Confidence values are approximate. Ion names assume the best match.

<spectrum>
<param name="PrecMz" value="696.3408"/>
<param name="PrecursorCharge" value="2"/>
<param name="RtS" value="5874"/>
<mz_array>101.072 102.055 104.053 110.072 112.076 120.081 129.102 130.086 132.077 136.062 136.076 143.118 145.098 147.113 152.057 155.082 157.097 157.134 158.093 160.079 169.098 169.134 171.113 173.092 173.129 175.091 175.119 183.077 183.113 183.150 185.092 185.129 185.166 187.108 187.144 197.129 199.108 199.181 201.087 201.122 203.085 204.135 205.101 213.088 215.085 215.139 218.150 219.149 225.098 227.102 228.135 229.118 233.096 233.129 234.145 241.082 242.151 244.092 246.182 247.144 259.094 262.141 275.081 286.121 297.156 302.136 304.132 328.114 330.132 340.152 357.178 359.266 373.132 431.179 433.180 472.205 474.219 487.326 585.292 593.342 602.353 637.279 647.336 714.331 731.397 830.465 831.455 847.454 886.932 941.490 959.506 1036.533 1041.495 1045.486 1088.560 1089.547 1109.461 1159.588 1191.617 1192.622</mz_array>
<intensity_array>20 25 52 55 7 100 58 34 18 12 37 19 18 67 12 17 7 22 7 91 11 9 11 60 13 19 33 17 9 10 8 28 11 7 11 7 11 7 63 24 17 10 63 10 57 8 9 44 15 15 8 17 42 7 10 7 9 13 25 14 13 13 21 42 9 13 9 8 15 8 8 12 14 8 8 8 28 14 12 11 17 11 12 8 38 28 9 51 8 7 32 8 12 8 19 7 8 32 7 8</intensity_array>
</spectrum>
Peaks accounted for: 147.11 y1; 246.18 y2; 359.27 y3; 487.33 y4; 602.35 y5; 731.40 y6; 830.47 y7; 959.51 y8; 1088.56 y9; 1159.59 y10; 233.10 b2; 304.13 b3; 433.18 b4; 129.10 y1-H2O; 130.09 y1-NH3; 941.49 y8-H2O; 215.09 b2-H2O; 286.12 b3-H2O; 205.10 a2; 302.14 int(TAE); 330.13 int(AEE); 357.18 int(DQI); 431.18 int(TAEE); 472.21 int(VQ[Deamidated]DQ); 101.07 Imm-Q; 102.06 Imm-E; 104.05 Imm-M
Top candidate: MTAEEVQ[Deamidated]DQIVK
Conf.: 99%
Lower-ranked matches: none in contention
Molecular formula: C58H98N14O23S
Calculated monoisotopic mass: 1390.6650 Da
Matched intensity: 37%
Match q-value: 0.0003
Protein: Small ribosomal subunit protein uS15 (rps-13, P51404)
Measured neutral mass: 1390.667 Da
Stretches of unproven order: M1-T2

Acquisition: The study's record names Caenorhabditis elegans and Homo sapiens. The proteins were cleaved with trypsin. Instrument: Q Exactive HF; fragmentation: HCD.